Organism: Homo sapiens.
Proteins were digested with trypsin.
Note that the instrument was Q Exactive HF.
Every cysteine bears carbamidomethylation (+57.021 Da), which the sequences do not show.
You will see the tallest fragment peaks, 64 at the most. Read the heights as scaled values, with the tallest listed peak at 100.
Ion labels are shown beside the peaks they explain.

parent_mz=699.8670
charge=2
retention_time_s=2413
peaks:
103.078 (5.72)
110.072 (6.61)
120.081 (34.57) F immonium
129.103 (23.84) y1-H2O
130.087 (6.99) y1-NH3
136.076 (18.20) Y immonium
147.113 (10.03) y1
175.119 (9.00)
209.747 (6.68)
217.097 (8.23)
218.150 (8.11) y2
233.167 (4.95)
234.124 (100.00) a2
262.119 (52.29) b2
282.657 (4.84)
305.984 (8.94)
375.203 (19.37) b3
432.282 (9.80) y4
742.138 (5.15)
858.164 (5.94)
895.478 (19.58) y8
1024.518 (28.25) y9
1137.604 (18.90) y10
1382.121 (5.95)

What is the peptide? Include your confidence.
* NFIEGDYKTIAK - almost certain